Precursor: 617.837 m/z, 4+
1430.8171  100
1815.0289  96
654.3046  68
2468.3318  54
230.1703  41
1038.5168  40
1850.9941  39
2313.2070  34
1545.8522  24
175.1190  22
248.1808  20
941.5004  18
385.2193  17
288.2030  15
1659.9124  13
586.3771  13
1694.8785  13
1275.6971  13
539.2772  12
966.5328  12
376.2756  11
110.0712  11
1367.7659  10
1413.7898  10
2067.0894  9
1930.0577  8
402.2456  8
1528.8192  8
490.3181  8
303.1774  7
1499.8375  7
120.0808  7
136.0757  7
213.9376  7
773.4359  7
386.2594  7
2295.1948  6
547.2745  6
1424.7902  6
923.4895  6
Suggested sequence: [+229.1629]-HGDDLRN[+0.9840]TK[+229.1629]QEIAEINR (moderate)
Fragment ions: {"110.0712": "imm. H", "175.1190": "y1", "230.1703": "tag ion", "385.2193": "y3-NH3", "402.2456": "y3", "539.2772": "b3", "654.3046": "b4", "923.4895": "b6", "1038.5168": "b7", "1413.7898": "y10-NH3", "1430.8171": "y10", "1528.8192": "y11-NH3", "1545.8522": "y11", "1815.0289": "y13", "1930.0577": "y14", "2067.0894": "b14", "2468.3318": "prec"}

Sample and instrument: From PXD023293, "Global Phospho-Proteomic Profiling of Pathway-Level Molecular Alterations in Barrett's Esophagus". This sample is of Homo sapiens origin. Recorded for this sample: material: esophageal biopsy; multiplexed: Barrett's esophagus, paired adjacent normal and non-Barrett's control biopsies. Protease used: trypsin. The instrument was Q Exactive HF-X. The peak lists were processed by MaxQuant, which moves fragments of known charge to their 1+ m/z.